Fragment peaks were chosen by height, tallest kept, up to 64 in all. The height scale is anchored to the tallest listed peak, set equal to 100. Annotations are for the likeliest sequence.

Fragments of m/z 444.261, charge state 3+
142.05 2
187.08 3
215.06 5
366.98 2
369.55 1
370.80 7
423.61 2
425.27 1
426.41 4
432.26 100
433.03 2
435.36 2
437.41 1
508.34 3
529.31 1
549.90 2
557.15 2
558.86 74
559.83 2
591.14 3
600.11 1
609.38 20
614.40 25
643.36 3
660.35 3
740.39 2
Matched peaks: 187.08 -> a_2, 215.06 -> b_2, 508.34 -> y_8++, 549.90 -> y_9-H2O++, 558.86 -> y_9++, 591.14 -> b_10++, 609.38 -> y_10++, 660.35 -> y_5
Best match: LTTELIMHIQK(+4.03)
Probability: 99%
Chemical formula: C59H99[2H]4N15O17S
Monoisotopic mass: 1329.7628 Da
Matched intensity: 41%
Cleavages seen: 5 of 10
Protein: Interferon-induced GTP-binding protein Mx2 (MX2, P20592)
Location: 374-384
Taxon: Homo sapiens
Measured neutral mass: 1329.761 Da
Order taken from the database: E4-I6, M7-Q10

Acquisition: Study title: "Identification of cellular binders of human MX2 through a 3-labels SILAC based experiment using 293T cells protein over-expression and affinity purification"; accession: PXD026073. The analysed material came from Homo sapiens. Sample conditions: strain: 293T; material: cell lysate; extract: streptavidin affinity purification. Digestion: trypsin. The instrument in this experiment was LTQ Orbitrap Velos. The fragment scans are low resolution (about ±0.5 m/z).